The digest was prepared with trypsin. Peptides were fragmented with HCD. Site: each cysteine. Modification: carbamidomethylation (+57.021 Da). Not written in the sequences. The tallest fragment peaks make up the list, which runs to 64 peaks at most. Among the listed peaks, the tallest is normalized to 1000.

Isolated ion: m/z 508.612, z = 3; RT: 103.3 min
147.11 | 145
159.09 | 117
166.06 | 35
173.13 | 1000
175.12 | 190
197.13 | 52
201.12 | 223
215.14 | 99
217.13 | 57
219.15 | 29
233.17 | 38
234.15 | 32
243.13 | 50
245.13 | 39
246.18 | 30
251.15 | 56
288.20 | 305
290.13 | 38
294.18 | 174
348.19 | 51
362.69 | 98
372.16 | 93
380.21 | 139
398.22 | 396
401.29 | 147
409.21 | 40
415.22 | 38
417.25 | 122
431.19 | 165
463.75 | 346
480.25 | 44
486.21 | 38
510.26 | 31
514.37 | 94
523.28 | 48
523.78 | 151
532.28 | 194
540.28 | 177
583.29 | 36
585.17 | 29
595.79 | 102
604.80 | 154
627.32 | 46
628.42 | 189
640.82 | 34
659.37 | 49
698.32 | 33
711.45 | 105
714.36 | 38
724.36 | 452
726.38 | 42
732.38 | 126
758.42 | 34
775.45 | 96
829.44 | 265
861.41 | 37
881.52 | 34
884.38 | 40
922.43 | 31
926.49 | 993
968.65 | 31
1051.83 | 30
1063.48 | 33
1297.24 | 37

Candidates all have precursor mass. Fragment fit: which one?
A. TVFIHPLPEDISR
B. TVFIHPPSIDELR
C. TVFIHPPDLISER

B = TVFIHPPSIDELR.

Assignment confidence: very high, 99%
Annotation: 175.12 is y1 | 288.20 is y2 | 417.25 is y3 | 532.28 is y4 | 732.38 is y6 | 829.44 is y7 | 415.22 is y7(2+) | 926.49 is y8 | 463.75 is y8(2+) | 201.12 is b2 | 348.19 is b3 | 523.28 is y9-H2O(2+) | 523.78 is y9-NH3(2+) | 173.13 is a2 | 215.14 is internal-EL-CO | 243.13 is internal-EL | 251.15 is internal-IH | 398.22 is internal-FIH